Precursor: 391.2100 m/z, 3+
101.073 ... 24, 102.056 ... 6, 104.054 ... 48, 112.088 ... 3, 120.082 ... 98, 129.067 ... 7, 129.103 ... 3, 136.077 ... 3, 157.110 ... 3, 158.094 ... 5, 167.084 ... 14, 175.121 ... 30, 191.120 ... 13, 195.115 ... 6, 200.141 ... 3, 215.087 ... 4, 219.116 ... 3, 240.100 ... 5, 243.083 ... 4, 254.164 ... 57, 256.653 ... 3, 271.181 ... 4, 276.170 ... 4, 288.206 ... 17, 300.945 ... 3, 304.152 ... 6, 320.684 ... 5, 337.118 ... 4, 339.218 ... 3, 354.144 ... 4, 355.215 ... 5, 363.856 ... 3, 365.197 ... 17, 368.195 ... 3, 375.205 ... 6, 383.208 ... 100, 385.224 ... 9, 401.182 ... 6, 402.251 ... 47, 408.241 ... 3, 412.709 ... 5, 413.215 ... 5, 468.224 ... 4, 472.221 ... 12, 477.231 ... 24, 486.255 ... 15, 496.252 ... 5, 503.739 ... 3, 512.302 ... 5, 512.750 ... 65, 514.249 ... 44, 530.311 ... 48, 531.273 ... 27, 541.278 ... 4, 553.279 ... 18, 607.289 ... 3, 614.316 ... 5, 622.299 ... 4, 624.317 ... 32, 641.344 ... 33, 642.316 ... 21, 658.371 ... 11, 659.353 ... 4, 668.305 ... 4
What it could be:
#1 RPEMQQNLR: 99%
PTMs: none | Mass error: +13.1 ppm | Share of listed intensity explained: 56% | Cleavages seen: 7 of 8 | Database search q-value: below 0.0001 | Order taken from the database: R1-P2
Labelled peaks:
mz,ion
175.121,y_1 +R
288.206,y_2 +L
402.251,y_3 +N
530.311,y_4 +Q
658.371,y_5 +Q
254.164,b_2 +RP
383.208,b_3 +E
514.249,b_4 +M
642.316,b_5 +Q
157.110,y_1-18
158.094,y_1-17
271.181,y_2-17
385.224,y_3-17
512.302,y_4-18
641.344,y_5-17
365.197,b_3-18
355.215,a_3
486.255,a_4
614.316,a_5
101.073,immonium Q
102.056,immonium E
104.054,immonium M
112.088,immonium R-17

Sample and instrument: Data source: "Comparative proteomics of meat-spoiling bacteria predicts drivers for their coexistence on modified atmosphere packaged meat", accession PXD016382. Conditions of this sample: material: bacterial cells; medium: meat simulation medium; time: exponential growth phase. Protein cleavage by trypsin. Fragment spectra were generated by HCD and measured on Q Exactive HF-X.